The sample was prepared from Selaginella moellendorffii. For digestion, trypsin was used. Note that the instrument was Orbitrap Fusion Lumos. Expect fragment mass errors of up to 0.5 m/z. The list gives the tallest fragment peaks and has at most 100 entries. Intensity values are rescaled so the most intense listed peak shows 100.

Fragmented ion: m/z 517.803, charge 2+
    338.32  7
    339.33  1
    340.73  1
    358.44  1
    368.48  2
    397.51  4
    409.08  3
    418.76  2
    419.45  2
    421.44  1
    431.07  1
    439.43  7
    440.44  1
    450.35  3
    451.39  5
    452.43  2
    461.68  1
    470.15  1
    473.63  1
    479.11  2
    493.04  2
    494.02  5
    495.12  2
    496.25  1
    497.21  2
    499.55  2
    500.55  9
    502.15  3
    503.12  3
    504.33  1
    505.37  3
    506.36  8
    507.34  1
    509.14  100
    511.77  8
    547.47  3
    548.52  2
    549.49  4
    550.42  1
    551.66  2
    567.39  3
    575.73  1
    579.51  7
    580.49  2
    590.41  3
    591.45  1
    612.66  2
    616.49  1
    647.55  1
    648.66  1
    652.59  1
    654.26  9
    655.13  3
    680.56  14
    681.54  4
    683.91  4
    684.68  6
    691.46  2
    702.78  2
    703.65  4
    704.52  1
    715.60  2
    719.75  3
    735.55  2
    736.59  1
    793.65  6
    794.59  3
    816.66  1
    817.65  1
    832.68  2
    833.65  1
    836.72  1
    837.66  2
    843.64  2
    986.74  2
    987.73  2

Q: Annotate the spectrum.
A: 451.39: y3 +IYR; 579.51: y4 +Q; 680.56: y5 +T; 793.65: y6 +L; 397.51: y6^2; 439.43: b4-17; 567.39: b5-17; 832.68: a7; 509.14: parent-18^2; 440.44: b4-17 13C; 452.43: y3 13C; 580.49: y4 13C; 681.54: y5 13C; 794.59: y6 13C

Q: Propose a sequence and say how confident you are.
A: QILTQIYR
Estimated probability: 95%
Competing matches: none close

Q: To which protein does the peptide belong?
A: Rab family GTPase (Rab11;A1b-1, D8RE14), residues 168 to 175; number of other genes with the same peptide: 2.

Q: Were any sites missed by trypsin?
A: No missed sites.

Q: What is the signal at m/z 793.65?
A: The identity of the m/z 793.65 peak is y6: the last 6 residues (LTQIYR), charge 1+.